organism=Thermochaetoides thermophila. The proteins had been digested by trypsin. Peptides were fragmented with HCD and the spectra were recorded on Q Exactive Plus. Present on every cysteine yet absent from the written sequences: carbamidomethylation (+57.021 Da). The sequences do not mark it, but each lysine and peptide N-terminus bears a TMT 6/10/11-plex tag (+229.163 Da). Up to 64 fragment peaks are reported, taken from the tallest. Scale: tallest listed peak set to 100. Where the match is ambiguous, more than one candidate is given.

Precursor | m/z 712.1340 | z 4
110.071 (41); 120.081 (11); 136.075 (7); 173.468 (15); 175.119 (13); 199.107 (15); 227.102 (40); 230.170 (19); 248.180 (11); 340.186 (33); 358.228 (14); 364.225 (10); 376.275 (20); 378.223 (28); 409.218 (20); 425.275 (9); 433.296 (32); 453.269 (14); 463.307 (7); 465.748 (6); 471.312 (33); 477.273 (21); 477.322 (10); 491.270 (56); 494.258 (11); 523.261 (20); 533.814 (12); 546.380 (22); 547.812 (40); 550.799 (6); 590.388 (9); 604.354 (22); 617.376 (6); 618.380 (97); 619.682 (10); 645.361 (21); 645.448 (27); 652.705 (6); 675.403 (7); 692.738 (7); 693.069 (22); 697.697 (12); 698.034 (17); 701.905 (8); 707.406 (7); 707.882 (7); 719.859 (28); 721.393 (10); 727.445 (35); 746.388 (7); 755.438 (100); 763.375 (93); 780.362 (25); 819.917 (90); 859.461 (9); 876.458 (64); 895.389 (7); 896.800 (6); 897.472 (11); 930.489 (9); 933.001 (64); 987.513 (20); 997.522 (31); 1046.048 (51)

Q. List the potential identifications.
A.
#1 QLFHPELLISGKEDAAN(+0.98)NYAR - 90%
#2 QLFHPELLISGKEDAANN(+0.98)YAR - 5%

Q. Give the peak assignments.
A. 110.071: immonium H | 120.081: immonium F | 136.075: immonium Y | 175.119: y1 | 199.107: PE-CO internal | 227.102: PE internal | 230.170: whole tag | 340.186: PEL internal | 358.228: b1 | 378.223: b4²⁺ | 409.218: y3 | 453.269: PELL internal | 471.312: b2 | 491.270: b6²⁺ | 523.261: y4 | 547.812: b7²⁺ | 590.388: a3 | 604.354: b8²⁺ | 618.380: b3 | 697.697: y17³⁺ | 698.034: y17³⁺ isotope | 707.882: precursor-NH3⁴⁺ | 719.859: y11²⁺ | 727.445: a4 | 755.438: b4 | 763.375: y12²⁺ | 780.362: y7 | 819.917: y13²⁺ | 876.458: y14²⁺ | 895.389: y8 | 933.001: y15²⁺ | 997.522: y16²⁺ | 1046.048: y17²⁺

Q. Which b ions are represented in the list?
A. b1, b2, b3, b4, b6, b7 and b8.

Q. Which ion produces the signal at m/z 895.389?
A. What appears at m/z 895.389 is y8, namely the last 8 residues (DAANNYAR), charge 1+.

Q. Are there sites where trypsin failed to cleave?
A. Yes, 1: after K12.

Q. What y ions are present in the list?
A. y1, y3, y4, y7, y8, y11, y12, y13, y14, y15, y16 and y17.